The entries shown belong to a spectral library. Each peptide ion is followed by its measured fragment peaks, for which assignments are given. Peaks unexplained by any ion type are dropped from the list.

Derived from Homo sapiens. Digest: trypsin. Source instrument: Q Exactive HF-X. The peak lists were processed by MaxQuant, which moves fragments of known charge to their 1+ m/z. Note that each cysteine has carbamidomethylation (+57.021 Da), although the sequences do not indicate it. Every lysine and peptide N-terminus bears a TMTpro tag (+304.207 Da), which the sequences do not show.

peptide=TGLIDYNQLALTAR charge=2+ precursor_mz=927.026
136.076:12 "imm. Y"|175.119:38 "y1"|305.214:20 "cleaved tag"|406.262:15 "b1"|463.284:11 "b2"|531.325:9 "y5"|
548.373:14 "a3"|576.369:22 "b3"|689.453:18 "b4"|804.480:34 "b5"|869.484:7 "y8-NH3"|886.511:8 "y8"|
967.544:8 "b6"|1049.575:100 "y9"|1081.588:8 "b7"|1164.600:24 "y10"|1209.646:19 "b8"|1277.685:15 "y11"|
1322.735:9 "b9"|1447.792:22 "y13"|1853.050:93 "precursor"
Certainty: 0.99

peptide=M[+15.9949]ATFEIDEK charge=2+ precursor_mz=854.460
305.214:96 "cleaved tag"|451.321:79 "y1"|452.251:31 "b1"|459.290:35 "b2-CH4SO"|560.338:44 "b3-CH4SO"|580.364:100 "y2"|
695.391:62 "y3"|707.407:30 "b4-CH4SO"|808.476:45 "y4"|836.450:84 "b5-CH4SO"|937.518:41 "y5"|949.532:44 "b6-CH4SO"|
1064.561:82 "b7-CH4SO"|1084.586:45 "y6"|1193.601:43 "b8-CH4SO"|1256.672:29 "y8"|1707.907:27 "precursor"
Certainty: 0.99

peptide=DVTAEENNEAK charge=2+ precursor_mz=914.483
305.214:38 "cleaved tag"|420.242:100 "b1"|451.320:86 "y1"|519.311:36 "b2"|522.358:63 "y2"|620.358:35 "b3"|
651.401:17 "y3"|691.396:27 "b4"|765.445:17 "y4"|820.439:42 "b5"|879.487:22 "y5"|1008.531:20 "y6"|
1063.527:18 "b7"|1137.570:13 "y7"|1177.568:17 "b8"|1208.609:15 "y8"|1306.613:29 "b9"|1309.656:14 "y9"|
1377.645:16 "b10"
Certainty: 0.99